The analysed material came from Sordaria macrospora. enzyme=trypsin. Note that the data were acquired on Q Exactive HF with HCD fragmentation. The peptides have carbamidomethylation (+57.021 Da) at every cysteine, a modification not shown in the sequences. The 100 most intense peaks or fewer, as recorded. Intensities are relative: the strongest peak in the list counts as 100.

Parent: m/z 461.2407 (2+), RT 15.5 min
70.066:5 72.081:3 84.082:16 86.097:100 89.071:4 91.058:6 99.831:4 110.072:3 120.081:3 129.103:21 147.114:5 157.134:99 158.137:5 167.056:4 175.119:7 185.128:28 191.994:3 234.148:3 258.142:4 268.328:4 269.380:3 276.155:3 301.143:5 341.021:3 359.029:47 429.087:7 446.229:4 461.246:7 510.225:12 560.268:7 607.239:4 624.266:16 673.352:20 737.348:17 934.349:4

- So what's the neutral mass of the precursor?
  Applying (m/z − 1.00728) × 2 yields 920.467 Da.

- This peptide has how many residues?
  The peptide is 8 residues long.

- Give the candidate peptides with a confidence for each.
  AILNSM(ox)EK (prob. 0.99)

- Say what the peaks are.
  - imm(K-NH3), 84.08
- imm(L/I), 86.10
- y1-H2O, 129.10
- y1, 147.11
- a2, 157.13
- a2 M+1, 158.14
- b2, 185.13
- y2-H2O, 258.14
- y2, 276.16
- y4, 510.23
- y5-CH4SO, 560.27
- y5-NH3, 607.24
- y5, 624.27
- y6-CH4SO, 673.35
- y6, 737.35

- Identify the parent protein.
  Isocitrate dehydrogenase [NAD] subunit 1, mitochondrial (SMACR_01458, A0A8S8ZN47), residues 376 to 383.

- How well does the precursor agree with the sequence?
  The error is +3.4 ppm relative to the theoretical m/z of 461.2391.

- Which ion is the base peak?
  m/z 86.097 is labelled imm(L/I), which refers to the immonium ion of leucine or isoleucine.